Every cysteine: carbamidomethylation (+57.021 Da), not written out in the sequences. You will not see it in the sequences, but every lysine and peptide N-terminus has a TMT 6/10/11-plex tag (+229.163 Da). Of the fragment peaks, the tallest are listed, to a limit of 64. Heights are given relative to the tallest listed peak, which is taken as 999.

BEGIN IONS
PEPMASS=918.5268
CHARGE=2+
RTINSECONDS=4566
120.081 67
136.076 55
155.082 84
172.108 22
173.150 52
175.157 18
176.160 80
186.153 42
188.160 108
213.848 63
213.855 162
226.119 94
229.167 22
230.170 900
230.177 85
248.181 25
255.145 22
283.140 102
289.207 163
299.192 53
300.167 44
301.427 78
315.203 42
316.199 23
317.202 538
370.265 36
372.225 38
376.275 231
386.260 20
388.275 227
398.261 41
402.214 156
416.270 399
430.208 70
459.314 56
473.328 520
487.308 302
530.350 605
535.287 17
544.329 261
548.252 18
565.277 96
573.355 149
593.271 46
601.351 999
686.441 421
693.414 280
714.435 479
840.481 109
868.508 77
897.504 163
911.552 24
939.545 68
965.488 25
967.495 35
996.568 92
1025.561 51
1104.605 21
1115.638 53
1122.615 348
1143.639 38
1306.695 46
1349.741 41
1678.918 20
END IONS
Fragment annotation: y1 376.275 | y2 473.328 | y3 530.350 | y4 693.414 | y5 840.481 | y6 897.504 | y8 1025.561 | y9 1122.615 | y12 1349.741 | b1 317.202 | b2 416.270 | b3 487.308 | b4 544.329 | b5 601.351 | b6 714.435 | b8 868.508 | b9 939.545 | b10 996.568 | b11 1143.639 | b12 1306.695 | b2-H2O 398.261 | a1 289.207 | a2 388.275 | a3 459.314 | a5 573.355 | a6 686.441 | a9 911.552 | a11 1115.638 | internal-PG 155.082 | internal-PGA 226.119 | internal-PGAG 283.140 | internal-PGAGF 430.208 | internal-PGAGFY 593.271 | imm(F) 120.081 | imm(Y) 136.076 | cleaved tag 230.170
ID: SVAGGLPGAGFYGPK (99%)
Elemental formula: C80[13C]8H136N18[15N]2O22
Mass error: +2.4 ppm
Bond coverage: 14 of 14
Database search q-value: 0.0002
Protein: Ryanodine receptor 2 (Ryr2, E9Q401)
Organism: Mus musculus
Measured neutral mass: 1835.039 Da
Order taken from the database: none

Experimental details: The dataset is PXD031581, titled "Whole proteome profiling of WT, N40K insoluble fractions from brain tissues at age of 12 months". Species sampled: Mus musculus. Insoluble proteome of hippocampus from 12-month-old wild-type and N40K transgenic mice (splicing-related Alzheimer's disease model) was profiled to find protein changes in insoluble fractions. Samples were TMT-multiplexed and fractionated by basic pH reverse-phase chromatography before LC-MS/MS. Sample details: run type: fraction series; material: hippocampus; time: 12 months of age; extract: RIPA-insoluble fraction (8 M urea, 2% SDS); tmt mix: wild type and N40K transgenic; fraction: 25. Peptides were generated by digestion with trypsin. Spectra were acquired by HCD fragmentation; the instrument was Q Exactive HF.